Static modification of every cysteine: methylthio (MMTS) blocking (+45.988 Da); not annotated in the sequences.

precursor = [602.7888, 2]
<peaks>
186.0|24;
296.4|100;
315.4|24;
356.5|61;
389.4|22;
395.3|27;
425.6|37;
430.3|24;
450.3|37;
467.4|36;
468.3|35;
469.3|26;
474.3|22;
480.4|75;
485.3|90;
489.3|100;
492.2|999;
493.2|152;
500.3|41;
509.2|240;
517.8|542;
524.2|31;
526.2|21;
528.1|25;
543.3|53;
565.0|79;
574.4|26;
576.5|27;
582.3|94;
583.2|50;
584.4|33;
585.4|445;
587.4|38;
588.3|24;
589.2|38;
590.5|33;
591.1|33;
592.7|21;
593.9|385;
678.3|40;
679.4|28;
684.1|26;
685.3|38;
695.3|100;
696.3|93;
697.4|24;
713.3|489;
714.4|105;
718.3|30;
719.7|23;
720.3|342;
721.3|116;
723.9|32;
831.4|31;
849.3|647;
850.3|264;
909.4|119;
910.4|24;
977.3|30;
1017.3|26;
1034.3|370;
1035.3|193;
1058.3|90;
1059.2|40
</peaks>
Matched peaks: 296.4 [y2 +CK] | 395.3 [y3 +V] | 492.2 [y4 +P] | 720.3 [y6 +DL] | 849.3 [y7 +E] | 977.3 [y8 +Q] | 489.3 [y8^2+] | 1034.3 [y9 +G] | 517.8 [y9^2+] | 574.4 [y10^2+ +I] | 485.3 [b5] | 713.3 [b7 +DL] | 909.4 [b9 +PV] | 1058.3 [b10 +C] | 831.4 [y7-H2O] | 1017.3 [y9-NH3] | 582.3 [b6-H2O] | 695.3 [b7-H2O] | 593.9 [precursor-H2O^2+] | 493.2 [y4 isotope] | 714.4 [b7 isotope] | 721.3 [y6 isotope] | 850.3 [y7 isotope] | 910.4 [b9 isotope] | 1035.3 [y9 isotope] | 1059.2 [b10 isotope]
Peptide: GIGQEDLPVCK
ID confidence: 0.99
Competing matches: none close
Modified residues: only the fixed ones
Error: +0.2 ppm
Share of listed intensity explained: 73%
Cleavages seen: 9 of 10
Taxon: Bemisia tabaci
Neutral mass: 1203.563 Da
Residues the ladder does not order: D6-L7

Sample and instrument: Sample: Bemisia tabaci. Sample conditions: material: whole adult insects; medium: cotton seedlings. Proteins were proteolysed with trypsin. Data acquired on LTQ Orbitrap Velos. Fragment m/z values are accurate only to about 0.5.